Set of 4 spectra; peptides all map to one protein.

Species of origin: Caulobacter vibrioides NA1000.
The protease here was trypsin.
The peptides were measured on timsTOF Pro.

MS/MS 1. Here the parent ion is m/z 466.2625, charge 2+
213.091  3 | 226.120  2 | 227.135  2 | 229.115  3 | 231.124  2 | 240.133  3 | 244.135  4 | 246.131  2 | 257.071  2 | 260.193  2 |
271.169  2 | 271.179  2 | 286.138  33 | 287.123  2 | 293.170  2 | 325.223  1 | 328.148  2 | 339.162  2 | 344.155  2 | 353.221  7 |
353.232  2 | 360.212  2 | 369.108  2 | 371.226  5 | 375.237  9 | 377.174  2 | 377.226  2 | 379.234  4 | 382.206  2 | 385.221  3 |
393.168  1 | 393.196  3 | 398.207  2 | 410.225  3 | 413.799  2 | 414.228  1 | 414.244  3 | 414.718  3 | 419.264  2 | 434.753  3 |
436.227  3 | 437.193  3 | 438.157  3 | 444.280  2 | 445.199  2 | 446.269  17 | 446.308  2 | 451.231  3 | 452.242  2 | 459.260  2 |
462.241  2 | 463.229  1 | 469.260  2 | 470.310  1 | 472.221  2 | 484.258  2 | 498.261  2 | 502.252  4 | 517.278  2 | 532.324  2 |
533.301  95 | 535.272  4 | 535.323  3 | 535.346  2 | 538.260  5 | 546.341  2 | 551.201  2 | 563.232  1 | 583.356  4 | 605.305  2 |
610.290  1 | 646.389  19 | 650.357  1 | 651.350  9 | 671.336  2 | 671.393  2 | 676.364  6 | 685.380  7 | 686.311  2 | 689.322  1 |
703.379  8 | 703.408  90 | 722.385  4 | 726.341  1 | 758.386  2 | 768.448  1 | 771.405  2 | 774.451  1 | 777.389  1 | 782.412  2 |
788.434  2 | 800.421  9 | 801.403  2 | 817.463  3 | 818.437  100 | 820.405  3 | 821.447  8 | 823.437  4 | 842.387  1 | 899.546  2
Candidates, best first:
1. IDGLSASLR	confident
Peak labels: 375.24 is y3+; 446.27 is y4+; 533.30 is y5+; 646.39 is y6+; 703.41 is y7+; 818.44 is y8+; 229.12 is b2+; 286.14 is b3+; 271.18 is y2-NH3+; 800.42 is y8-H2O+; 801.40 is y8-NH3+

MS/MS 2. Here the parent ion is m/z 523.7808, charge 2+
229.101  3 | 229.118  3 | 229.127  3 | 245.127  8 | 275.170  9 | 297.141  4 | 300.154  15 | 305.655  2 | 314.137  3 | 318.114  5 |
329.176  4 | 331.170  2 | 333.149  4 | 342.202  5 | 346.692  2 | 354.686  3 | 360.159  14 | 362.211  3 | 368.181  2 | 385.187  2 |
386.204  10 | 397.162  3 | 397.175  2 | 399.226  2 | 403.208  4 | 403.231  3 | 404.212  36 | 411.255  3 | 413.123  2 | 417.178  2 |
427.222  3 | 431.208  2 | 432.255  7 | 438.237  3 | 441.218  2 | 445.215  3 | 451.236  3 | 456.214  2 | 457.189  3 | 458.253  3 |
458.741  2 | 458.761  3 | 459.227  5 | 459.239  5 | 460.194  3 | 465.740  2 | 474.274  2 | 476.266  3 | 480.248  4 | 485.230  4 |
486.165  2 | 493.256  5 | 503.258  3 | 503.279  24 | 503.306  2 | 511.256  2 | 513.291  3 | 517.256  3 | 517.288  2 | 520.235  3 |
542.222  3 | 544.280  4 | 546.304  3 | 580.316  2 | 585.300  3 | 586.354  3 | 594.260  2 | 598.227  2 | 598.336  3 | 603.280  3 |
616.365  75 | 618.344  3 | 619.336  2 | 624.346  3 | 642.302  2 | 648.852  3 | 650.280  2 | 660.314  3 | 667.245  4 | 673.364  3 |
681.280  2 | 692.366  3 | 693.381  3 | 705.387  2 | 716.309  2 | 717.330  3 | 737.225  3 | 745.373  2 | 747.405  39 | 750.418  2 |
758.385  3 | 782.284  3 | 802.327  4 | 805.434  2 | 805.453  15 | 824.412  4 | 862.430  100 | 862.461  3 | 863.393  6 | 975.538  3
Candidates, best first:
1. ALDMLVEAGK	confident
Peak labels: 275.17 is y3+; 404.21 is y4+; 503.28 is y5+; 616.37 is y6+; 747.41 is y7+; 862.43 is y8+; 300.15 is b3+; 544.28 is b5+; 386.20 is y4-H2O+; 229.12 is internal LD; 342.20 is internal LVE; 360.16 is internal LDM; 459.23 is internal DMLV

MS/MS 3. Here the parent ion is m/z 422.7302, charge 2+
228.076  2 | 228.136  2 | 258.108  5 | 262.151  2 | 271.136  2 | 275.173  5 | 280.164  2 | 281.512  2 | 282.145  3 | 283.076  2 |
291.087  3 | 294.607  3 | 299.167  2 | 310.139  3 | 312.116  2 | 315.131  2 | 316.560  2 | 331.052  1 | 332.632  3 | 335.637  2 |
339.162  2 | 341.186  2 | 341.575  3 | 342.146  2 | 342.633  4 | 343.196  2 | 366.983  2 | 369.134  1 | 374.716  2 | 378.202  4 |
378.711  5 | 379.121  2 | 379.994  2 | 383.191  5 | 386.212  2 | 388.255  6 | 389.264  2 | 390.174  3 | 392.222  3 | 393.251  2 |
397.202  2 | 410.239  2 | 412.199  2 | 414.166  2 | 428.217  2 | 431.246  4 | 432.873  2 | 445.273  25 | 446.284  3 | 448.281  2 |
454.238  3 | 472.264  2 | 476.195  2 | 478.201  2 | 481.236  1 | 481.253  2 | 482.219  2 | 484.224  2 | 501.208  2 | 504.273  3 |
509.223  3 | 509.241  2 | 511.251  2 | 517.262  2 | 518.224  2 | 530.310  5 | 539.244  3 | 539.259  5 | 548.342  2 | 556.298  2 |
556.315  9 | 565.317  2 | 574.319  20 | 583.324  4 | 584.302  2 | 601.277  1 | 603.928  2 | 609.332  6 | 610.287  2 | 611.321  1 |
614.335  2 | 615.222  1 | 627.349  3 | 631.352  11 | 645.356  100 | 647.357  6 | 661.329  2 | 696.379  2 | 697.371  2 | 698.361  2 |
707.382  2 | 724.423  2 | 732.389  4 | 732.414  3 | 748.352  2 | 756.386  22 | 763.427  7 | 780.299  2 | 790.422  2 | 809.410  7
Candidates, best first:
1. AQAEGLGAK	confident
Peak labels: 275.17 is y3+; 388.26 is y4+; 445.27 is y5+; 574.32 is y6+; 645.36 is y7+; 271.14 is b3+; 698.36 is b8+; 556.32 is y6-H2O+; 627.35 is y7-H2O+; 756.39 is y8-NH3+; 378.20 is y8-H2O++; 610.29 is b7-NH3+; 228.14 is internal GLG; 258.11 is internal AEG

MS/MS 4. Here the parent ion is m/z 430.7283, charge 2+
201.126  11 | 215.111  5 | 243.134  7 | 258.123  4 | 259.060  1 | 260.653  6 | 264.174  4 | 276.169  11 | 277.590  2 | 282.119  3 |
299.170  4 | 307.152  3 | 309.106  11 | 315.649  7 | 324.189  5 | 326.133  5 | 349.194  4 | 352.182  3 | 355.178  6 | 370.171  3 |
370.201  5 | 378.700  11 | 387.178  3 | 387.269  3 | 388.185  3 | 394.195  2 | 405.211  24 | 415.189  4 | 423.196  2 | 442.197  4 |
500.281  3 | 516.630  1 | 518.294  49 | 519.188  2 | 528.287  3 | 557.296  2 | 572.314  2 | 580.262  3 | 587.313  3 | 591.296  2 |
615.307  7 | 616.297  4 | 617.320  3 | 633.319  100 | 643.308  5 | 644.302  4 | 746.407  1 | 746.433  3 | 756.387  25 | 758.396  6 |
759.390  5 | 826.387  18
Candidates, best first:
1. NLDIETR	confident
Peak labels: 276.17 is y2+; 405.21 is y3+; 518.29 is y4+; 633.32 is y5+; 746.41 is y6+; 388.19 is y3-NH3+; 500.28 is y4-H2O+; 615.31 is y5-H2O+; 616.30 is y5-NH3+; 326.13 is b3-NH3+; 243.13 is internal IE

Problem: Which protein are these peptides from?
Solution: DNA ligase (ligA, B8H5Y7).

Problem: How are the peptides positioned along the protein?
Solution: NLDIETR (52-58), IDGLSASLR (128-136), ALDMLVEAGK (591-600), AQAEGLGAK (731-739).

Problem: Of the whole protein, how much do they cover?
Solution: The covered part amounts to 35 of 783 residues (4%).